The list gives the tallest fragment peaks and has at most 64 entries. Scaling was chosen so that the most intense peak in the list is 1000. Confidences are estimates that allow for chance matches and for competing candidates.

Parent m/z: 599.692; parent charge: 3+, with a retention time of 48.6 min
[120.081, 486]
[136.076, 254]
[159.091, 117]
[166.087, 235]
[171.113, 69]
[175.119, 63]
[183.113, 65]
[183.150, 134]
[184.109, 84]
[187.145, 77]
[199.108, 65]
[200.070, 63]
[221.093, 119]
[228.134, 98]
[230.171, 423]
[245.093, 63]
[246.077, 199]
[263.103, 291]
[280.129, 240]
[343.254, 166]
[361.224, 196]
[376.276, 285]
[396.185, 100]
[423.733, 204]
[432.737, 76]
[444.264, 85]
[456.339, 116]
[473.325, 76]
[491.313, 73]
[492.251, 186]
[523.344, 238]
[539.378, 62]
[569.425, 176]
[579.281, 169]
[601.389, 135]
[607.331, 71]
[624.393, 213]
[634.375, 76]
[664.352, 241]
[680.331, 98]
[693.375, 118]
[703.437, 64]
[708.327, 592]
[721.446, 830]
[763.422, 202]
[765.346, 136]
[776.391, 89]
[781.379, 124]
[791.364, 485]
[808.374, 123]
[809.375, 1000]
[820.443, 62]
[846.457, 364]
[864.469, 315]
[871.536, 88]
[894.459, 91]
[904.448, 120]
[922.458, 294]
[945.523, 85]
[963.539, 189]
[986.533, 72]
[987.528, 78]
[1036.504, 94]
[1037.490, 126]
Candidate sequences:
  (+229.16)-VN(+0.98)YGVTVLPTFK(+229.16) (near certain)
Mods: a TMT 6/10/11-plex tag on the N-terminus, deamidation on N2 and a TMT 6/10/11-plex tag on K12
Molecular formula: C80[13C]8H139N15[15N]2O22
Matched intensity: 38%
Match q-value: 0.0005
Taxon: Escherichia coli
Observed mass: 1796.054 Da
Order taken from the database: V1-N2
Matched peaks: y1 = 376.276, y2 = 523.344, y3 = 624.393, y4 = 721.446, y4^2 = 361.224, b2 = 444.264, b3 = 607.331, b4 = 664.352, b5 = 763.422, b6 = 864.469, b7 = 963.539, y4-18 = 703.437, b6-18 = 846.457, b7-18 = 945.523, Imm-F = 120.081, Imm-Y = 136.076, intact tag = 230.171

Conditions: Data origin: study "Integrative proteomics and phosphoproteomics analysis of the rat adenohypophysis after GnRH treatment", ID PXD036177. The sample was taken from Rattus norvegicus. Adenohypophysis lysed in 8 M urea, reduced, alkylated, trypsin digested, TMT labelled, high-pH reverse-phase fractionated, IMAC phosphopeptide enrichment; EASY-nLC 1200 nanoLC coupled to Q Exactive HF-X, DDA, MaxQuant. The sample: material: adenohypophysis; multiplexed conditions: negative control and GnRH (gonadorelin) treated. Proteins were subjected to digestion with trypsin. Fragmentation was done with HCD.